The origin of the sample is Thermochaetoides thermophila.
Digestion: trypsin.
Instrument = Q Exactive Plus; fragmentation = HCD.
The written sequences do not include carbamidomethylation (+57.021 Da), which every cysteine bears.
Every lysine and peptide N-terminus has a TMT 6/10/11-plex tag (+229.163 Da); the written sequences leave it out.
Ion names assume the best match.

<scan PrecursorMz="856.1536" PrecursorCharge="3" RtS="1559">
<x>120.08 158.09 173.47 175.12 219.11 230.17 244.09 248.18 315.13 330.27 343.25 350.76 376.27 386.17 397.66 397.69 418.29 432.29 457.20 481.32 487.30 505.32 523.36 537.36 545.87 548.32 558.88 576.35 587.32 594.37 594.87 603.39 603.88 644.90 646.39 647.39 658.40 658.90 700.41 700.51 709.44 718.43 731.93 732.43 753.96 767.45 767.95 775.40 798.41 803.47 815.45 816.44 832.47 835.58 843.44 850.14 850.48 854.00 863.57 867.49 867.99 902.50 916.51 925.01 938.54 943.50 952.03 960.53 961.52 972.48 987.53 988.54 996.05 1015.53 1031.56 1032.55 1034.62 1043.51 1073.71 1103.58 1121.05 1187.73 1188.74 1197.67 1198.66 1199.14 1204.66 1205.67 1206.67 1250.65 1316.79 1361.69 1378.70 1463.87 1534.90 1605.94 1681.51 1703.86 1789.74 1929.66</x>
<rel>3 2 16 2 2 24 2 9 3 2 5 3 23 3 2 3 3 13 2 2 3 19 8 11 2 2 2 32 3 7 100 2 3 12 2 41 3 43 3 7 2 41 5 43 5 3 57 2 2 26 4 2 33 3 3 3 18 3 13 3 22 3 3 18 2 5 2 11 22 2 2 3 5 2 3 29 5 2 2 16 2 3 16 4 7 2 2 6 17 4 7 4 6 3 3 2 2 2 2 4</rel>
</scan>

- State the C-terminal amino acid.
  Lysine [K].

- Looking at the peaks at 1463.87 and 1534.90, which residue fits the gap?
  Gap 71.03: alanine (A), residue mass 71.04.

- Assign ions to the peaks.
  376.27	y1
505.32	y2
576.35	y3
647.39	y4
718.43	y5
832.47	y6
961.52	y7
1032.55	y8
1103.58	y9
1250.65	y10
1378.70	y11
343.25	b1
700.51	b2
350.76	b2++
863.57	b3
432.29	b3++
1073.71	b5
537.36	b5++
1188.74	b6
594.87	b6++
1316.79	b7
658.90	b7++
1463.87	b8
732.43	b8++
1534.90	b9
767.95	b9++
1605.94	b10
803.47	b10++
867.99	b11++
925.01	b12++
960.53	b13++
996.05	b14++
1031.56	b15++
487.30	y2-H2O
815.45	y6-NH3
943.50	y7-H2O
1015.53	y8-NH3
1361.69	y11-NH3
843.44	y14-H2O++
916.51	b12-NH3++
952.03	b13-NH3++
987.53	b14-NH3++
835.58	a3
850.14	precursor-H2O+++
850.48	precursor-NH3+++
219.11	int(FA)
244.09	int(DQ)
315.13	int(AEN)
386.17	int(AAEN)
120.08	imm. F
230.17	intact tag

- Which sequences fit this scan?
  LKYPLDQFAAENAAAEK
Certainty: almost certain, 99%
Competing matches: none found

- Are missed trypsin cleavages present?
  1 missed: after K2.

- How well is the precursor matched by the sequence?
  The calculated m/z is 856.1543, so the error is -0.8 ppm.

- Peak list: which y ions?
  y1, y2, y3, y4, y5, y6, y7, y8, y9, y10 and y11.